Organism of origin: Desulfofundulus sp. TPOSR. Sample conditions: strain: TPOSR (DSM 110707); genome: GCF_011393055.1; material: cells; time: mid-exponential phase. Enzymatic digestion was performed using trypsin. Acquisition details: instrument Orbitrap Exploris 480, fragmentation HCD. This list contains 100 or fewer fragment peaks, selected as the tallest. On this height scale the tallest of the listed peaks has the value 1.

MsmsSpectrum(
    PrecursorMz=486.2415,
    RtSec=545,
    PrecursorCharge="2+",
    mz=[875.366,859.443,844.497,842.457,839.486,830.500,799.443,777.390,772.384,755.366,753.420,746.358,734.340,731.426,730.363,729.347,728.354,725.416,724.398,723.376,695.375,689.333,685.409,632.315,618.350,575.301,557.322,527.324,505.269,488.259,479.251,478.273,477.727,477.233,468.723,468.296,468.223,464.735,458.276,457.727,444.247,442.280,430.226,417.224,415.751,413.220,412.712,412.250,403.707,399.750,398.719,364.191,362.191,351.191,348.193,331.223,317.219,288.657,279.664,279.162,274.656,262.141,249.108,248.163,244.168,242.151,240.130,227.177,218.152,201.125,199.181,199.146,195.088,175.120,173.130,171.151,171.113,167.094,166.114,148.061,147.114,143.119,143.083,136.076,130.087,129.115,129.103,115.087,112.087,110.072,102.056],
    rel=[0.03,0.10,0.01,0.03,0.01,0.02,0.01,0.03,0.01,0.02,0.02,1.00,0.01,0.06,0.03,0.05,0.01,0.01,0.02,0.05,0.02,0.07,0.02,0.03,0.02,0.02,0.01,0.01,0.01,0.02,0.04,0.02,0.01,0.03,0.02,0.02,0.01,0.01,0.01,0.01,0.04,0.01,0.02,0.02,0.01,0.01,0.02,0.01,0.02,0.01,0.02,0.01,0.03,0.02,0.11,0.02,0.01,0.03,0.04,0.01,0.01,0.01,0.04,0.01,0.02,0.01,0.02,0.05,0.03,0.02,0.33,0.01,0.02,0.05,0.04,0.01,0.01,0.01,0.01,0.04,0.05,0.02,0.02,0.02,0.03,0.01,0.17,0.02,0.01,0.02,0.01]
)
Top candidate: GHRQPFTE (prob. 0.75); else anything else (prob. 0.25)
Neutral mass: 970.468 Da
Annotated peaks: y1 +E (148.061); y2 +T (249.108); y6 (777.390); y7²⁺ +H (457.727); b2 +GH (195.088); b3 +R (351.191); b4 +Q (479.251); b4²⁺ (240.130); b5²⁺ +P (288.657); b6 +F (723.376); b6²⁺ (362.191); b7²⁺ +T (412.712); b7-H2O²⁺ (403.707); a2 (167.094); a6 (695.375); precursor-H2O²⁺ (477.233); precursor-NH3²⁺ (477.727); imm E (102.056); imm H (110.072); imm R-NH3 (112.087); imm R (129.115)